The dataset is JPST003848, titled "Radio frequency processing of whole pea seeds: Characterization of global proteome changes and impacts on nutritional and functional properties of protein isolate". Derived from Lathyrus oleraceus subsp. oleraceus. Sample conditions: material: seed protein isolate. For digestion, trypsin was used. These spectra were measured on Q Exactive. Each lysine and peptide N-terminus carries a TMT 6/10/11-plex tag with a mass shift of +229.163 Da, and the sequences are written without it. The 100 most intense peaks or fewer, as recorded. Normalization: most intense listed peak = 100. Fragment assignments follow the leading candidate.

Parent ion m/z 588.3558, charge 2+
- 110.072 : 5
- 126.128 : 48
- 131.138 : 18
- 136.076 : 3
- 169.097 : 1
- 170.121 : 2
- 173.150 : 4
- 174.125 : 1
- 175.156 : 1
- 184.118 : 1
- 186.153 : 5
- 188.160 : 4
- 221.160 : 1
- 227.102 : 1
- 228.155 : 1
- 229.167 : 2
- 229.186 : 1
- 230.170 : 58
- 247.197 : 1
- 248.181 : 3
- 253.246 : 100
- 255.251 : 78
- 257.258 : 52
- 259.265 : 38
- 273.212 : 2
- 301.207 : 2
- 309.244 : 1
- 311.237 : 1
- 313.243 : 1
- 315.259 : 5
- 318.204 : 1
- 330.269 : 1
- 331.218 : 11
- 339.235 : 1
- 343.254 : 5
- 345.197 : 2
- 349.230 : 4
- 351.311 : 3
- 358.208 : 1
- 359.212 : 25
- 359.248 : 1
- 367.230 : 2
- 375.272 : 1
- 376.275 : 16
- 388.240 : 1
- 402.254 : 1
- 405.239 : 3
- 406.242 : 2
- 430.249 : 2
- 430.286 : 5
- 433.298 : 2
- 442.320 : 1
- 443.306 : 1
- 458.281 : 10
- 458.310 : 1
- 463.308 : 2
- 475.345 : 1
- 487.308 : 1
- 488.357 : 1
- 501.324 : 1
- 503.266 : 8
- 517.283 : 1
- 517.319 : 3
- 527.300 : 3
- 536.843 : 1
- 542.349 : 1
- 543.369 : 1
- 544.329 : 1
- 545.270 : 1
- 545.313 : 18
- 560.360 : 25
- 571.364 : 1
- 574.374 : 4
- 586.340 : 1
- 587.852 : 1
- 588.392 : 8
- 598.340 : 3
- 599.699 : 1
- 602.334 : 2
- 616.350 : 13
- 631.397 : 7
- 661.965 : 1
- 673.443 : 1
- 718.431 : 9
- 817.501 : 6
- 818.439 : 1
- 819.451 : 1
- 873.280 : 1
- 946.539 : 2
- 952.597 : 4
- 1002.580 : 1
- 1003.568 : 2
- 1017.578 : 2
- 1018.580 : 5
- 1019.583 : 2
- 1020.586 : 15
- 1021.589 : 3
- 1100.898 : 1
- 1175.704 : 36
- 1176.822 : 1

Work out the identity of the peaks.
cleaved tag = 230.17; tag reporter = 126.13; p = 1175.70; y3 = 560.36; b1 = 359.21; b3 = 545.31; tag reporter = 131.14; y1 = 376.28; b4 = 616.35; a1 = 331.22; b2 = 458.28; y5 = 718.43; y4 = 631.40; y6 = 817.50; a2 = 430.29; a3 = 517.32; b3-H2O = 527.30; b4-H2O = 598.34; y2 = 463.31; y3-H2O = 542.35; y1-NH3 = 359.25

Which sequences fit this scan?
1. EVSAPSK 99%

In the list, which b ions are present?
b1, b2, b3 and b4.